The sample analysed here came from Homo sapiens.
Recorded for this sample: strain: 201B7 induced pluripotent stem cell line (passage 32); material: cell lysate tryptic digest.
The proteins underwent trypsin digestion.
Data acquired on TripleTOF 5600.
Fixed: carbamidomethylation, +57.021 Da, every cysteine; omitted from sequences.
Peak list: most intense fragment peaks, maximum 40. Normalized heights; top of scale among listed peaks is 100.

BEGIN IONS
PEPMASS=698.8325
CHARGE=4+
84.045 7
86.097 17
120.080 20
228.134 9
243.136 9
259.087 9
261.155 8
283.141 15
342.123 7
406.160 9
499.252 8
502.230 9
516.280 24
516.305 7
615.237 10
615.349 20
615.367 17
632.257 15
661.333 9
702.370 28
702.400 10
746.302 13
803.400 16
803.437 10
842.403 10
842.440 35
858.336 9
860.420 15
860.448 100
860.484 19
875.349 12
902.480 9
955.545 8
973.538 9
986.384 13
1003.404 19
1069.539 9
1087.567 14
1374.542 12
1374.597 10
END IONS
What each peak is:
  516.280 y4
  615.349 y5 +V
  702.400 y6 +S
  803.437 y7 +T
  860.448 y8 +G
  973.538 y9 +I
  1087.567 y10 +N
  632.257 b6
  746.302 b7 +N
  875.349 b8 +E
  1003.404 b9 +Q
  1374.597 b12 +LEE
  499.252 y4-NH3
  842.440 y8-H2O
  955.545 y9-H2O
  615.237 b6-NH3
  858.336 b8-NH3
  986.384 b9-NH3
  228.134 internal-NL
  261.155 internal-FL
  86.097 imm. L/I
  120.080 imm. F
Hits:
1. MGSENLNEQLEEFLANIGTSVQNVR (probable)
Chemical formula: C117H190N34O43S | Intensity explained: 64% | Bonds covered: 12 of 24 | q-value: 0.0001 | Source protein: DCC-interacting protein 13-alpha (APPL1, Q9UKG1)